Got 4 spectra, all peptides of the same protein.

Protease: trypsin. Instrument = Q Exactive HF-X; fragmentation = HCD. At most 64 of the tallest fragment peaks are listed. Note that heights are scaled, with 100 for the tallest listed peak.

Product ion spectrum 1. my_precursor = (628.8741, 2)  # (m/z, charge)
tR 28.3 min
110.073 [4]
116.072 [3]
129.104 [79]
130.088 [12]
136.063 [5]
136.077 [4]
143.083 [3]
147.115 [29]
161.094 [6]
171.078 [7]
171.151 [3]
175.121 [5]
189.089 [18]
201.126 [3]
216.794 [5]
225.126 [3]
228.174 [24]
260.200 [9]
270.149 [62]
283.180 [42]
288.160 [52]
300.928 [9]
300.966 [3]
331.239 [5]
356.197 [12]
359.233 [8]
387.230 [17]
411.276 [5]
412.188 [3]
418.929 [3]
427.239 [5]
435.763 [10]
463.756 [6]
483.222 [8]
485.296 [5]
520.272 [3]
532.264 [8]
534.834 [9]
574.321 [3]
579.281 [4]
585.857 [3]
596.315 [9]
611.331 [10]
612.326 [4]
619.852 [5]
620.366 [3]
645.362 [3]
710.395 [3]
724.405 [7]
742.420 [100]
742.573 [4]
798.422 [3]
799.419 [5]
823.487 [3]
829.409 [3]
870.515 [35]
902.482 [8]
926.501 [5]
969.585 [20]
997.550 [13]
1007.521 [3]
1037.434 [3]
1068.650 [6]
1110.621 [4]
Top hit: STVVKPANEAIK [near certain]
Identified fragments: 129.104: y1-H2O; 130.088: y1-NH3; 147.115: y1; 161.094: a2; 171.078: b2-H2O; 189.089: b2; 201.126: internal-TV; 228.174: internal-VK; 260.200: y2; 270.149: b3-H2O; 288.160: b3; 331.239: y3; 359.233: a4; 387.230: b4; 412.188: internal-PANE; 435.763: y8(2+); 463.756: b9(2+); 483.222: internal-PANEA; 485.296: y9(2+); 534.834: y10(2+); 574.321: y5; 596.315: internal-PANEAI; 620.366: precursor-NH3(2+); 645.362: y6; 724.405: y7-H2O; 742.420: y7; 870.515: y8; 926.501: b9; 969.585: y9; 997.550: b10; 1068.650: y10; 1110.621: b11

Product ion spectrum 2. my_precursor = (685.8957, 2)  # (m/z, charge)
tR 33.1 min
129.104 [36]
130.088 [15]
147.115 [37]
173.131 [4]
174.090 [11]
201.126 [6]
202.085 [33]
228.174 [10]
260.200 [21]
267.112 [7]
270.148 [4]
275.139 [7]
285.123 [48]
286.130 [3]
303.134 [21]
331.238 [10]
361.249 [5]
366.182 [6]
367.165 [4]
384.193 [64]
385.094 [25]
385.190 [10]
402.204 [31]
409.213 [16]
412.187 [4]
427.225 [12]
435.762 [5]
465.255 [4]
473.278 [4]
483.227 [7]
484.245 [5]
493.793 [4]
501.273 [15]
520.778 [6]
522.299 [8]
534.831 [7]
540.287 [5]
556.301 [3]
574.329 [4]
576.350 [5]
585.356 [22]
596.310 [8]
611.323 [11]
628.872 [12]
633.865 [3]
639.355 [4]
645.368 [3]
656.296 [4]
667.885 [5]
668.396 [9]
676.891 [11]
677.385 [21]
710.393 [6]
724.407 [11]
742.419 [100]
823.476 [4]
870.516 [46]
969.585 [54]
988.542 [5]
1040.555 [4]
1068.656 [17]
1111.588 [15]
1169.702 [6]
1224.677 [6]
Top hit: NSTVVKPANEAIK [near certain]
Identified fragments: 129.104: y1-H2O; 130.088: y1-NH3; 147.115: y1; 173.131: internal-TV-CO; 174.090: a2; 201.126: internal-TV; 202.085: b2; 228.174: internal-VK; 260.200: y2; 275.139: a3; 285.123: b3-H2O; 303.134: b3; 331.238: y3; 384.193: b4-H2O; 402.204: b4; 412.187: internal-PANE; 435.762: y8(2+); 473.278: a5; 483.227: internal-PANEA; 484.245: b5-NH3; 501.273: b5; 520.778: b10(2+); 534.831: y10(2+); 556.301: b11(2+); 574.329: y5; 576.350: y11-H2O(2+); 585.356: y11(2+); 596.310: internal-PANEAI; 628.872: y12(2+); 645.368: y6; 676.891: precursor-H2O(2+); 677.385: precursor-NH3(2+); 724.407: y7-H2O; 742.419: y7; 870.516: y8; 969.585: y9; 1040.555: b10; 1068.656: y10; 1111.588: b11; 1169.702: y11; 1224.677: b12

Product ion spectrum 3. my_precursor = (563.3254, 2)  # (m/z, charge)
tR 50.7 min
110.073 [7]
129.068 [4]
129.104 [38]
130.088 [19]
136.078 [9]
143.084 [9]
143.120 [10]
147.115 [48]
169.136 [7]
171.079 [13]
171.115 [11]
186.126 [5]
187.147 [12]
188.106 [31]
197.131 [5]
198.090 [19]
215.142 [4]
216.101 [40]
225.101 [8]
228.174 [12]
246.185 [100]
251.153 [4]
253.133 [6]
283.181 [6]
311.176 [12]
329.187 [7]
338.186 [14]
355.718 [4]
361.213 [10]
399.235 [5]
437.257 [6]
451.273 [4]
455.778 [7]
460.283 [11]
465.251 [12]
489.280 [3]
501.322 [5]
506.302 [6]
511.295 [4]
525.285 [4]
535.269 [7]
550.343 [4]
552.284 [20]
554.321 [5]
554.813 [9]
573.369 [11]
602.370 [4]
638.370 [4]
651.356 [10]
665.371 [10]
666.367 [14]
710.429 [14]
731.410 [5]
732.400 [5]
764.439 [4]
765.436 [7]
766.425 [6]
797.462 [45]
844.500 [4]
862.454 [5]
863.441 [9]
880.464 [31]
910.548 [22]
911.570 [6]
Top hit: NTISHLVDVK [near certain]
Identified fragments: 110.073: imm H; 129.104: y1-H2O; 130.088: y1-NH3; 147.115: y1; 187.147: internal-TI-CO; 188.106: a2; 197.131: internal-TI-H2O; 198.090: b2-H2O; 215.142: internal-TI; 216.101: b2; 225.101: internal-SH; 228.174: y2-H2O; 246.185: y2; 251.153: internal-HL; 311.176: b3-H2O; 329.187: b3; 338.186: internal-ISH; 355.718: y6(2+); 361.213: y3; 399.235: y7(2+); 437.257: internal-SHLV; 451.273: internal-ISHL; 455.778: y8(2+); 460.283: y4; 465.251: internal-HLVD; 506.302: y9(2+); 535.269: b5-H2O; 554.321: precursor-H2O(2+); 554.813: precursor-NH3(2+); 573.369: y5; 638.370: a6; 666.367: b6; 710.429: y6; 765.436: b7; 797.462: y7; 862.454: b8-H2O; 863.441: b8-NH3; 880.464: b8; 910.548: y8

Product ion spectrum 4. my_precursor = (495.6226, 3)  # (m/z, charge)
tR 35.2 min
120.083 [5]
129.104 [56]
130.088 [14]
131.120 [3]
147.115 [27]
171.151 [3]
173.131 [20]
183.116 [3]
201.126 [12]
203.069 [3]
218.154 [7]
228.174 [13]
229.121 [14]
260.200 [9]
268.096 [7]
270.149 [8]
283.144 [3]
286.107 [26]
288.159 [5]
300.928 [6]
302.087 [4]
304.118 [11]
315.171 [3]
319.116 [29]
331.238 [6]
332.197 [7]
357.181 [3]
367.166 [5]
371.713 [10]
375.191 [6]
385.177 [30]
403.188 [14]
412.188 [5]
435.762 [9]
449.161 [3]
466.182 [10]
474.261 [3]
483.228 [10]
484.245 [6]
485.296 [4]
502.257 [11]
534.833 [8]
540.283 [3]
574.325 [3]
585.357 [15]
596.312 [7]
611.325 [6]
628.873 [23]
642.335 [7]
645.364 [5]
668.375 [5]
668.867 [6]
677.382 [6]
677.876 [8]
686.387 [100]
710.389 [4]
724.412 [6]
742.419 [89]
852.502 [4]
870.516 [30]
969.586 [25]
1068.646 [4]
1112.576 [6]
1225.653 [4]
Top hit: LN[+0.9840]STVVKPANEAIK [near certain]
Identified fragments: 129.104: y1-H2O; 130.088: y1-NH3; 147.115: y1; 201.126: a2; 203.069: internal-N[+0.9840]S; 228.174: internal-VK; 229.121: b2; 260.200: y2; 283.144: internal-PAN; 286.107: internal-N[+0.9840]ST-H2O; 288.159: a3; 304.118: internal-N[+0.9840]ST; 331.238: y3; 371.713: y7(2+); 403.188: internal-N[+0.9840]STV; 412.188: internal-PANE; 435.762: y8(2+); 483.228: internal-PANEA; 485.296: y9(2+); 534.833: y10(2+); 574.325: y5; 585.357: y11(2+); 596.312: internal-PANEAI; 628.873: y12(2+); 645.364: y6; 677.382: y13-H2O(2+); 677.876: y13-NH3(2+); 686.387: y13(2+); 724.412: y7-H2O; 742.419: y7; 852.502: y8-H2O; 870.516: y8; 969.586: y9; 1068.646: y10; 1225.653: b12

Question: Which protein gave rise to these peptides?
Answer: Large ribosomal subunit protein uL30 (rpmD, A0A2R7ZU34, Carnobacterium divergens).

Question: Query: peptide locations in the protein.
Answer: LNSTVVKPANEAIK (31-44), NSTVVKPANEAIK (32-44), STVVKPANEAIK (33-44), NTISHLVDVK (48-57).

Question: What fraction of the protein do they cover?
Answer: A total of 24 of 59 residues (41%).